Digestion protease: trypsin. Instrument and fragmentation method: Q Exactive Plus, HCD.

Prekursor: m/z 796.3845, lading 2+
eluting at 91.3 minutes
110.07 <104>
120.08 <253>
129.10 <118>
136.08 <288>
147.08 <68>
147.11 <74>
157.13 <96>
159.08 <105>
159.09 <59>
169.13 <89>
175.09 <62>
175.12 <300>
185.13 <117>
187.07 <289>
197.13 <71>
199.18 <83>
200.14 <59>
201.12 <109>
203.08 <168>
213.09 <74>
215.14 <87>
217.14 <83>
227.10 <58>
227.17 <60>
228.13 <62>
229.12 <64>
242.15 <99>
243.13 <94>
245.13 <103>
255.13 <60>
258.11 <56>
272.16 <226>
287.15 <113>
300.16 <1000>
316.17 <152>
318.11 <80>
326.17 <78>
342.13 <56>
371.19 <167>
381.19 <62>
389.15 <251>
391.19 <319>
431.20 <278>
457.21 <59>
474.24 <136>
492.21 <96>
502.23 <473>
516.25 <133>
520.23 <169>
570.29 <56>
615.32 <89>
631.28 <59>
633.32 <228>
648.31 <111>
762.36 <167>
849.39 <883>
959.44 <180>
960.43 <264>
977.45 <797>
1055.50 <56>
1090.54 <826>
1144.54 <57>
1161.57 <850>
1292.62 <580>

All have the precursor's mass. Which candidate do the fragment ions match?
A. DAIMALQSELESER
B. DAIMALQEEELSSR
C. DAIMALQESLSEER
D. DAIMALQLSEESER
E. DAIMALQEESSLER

The answer is A. Matched b and y ion counts: 16 for A, 11 for B, 14 for C, 13 for D and 11 for E.

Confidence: 99%
Interpreted peaks: b3+ = 300.16, y7+ = 849.39, y10+ = 1161.57, y9+ = 1090.54, y8+ = 977.45, y11+ = 1292.62, b5+ = 502.23, y3+ = 391.19, y1+ = 175.12, b2+ = 187.07, b4+ = 431.20, y8-NH3+ = 960.43, y5+ = 633.32, a3+ = 272.16, b9+ = 959.44, y4+ = 520.23, int. MA = 203.08, y6+ = 762.36, int. AIM = 316.17, a5+ = 474.24, int. AI = 185.13, a2+ = 159.08, int. IM = 245.13, int. LQ = 242.15, int. AI-CO = 157.13, int. EL = 243.13, b6+ = 615.32, int. EL-CO = 215.14, int. IM-CO = 217.14, int. MA-CO = 175.09, y10-NH3+ = 1144.54